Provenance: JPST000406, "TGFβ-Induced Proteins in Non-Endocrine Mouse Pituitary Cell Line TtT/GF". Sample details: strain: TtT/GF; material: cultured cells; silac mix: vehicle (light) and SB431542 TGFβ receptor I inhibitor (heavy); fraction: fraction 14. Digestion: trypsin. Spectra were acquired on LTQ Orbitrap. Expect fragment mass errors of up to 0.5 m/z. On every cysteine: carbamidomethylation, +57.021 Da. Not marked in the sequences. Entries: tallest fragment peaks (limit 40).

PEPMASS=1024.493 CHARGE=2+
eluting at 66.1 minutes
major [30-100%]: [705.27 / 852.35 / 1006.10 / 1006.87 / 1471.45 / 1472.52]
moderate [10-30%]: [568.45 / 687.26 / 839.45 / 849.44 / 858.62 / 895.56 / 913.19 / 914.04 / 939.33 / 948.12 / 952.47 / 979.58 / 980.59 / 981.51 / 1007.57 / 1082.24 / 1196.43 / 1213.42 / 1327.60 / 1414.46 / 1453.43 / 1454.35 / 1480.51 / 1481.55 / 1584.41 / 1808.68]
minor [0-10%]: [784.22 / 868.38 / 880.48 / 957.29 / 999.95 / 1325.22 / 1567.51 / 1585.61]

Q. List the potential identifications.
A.
1) FGQMLGSNMTEFHSQISK(+6), 99%

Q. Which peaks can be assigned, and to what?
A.
- y5, 568.45
- y6-H2O, 687.26
- y6, 705.27
- y15-H2O++, 849.44
- y7, 852.35
- y15++, 858.62
- y8, 981.51
- y9, 1082.24
- b11, 1196.43
- y10, 1213.42
- y11, 1327.60
- y12, 1414.46
- y13, 1471.45
- y13 iso1, 1472.52
- b13, 1480.51
- b13 iso1, 1481.55
- b14, 1567.51
- y14, 1584.41
- b16, 1808.68

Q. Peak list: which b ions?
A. b11, b13, b14 and b16.

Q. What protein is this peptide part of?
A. Cytoplasmic dynein 1 heavy chain 1 (Dync1h1, Q9JHU4), residues 1129 to 1146.

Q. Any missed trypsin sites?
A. No.

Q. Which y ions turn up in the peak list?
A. y5, y6, y7, y8, y9, y10, y11, y12, y13, y14 and y15.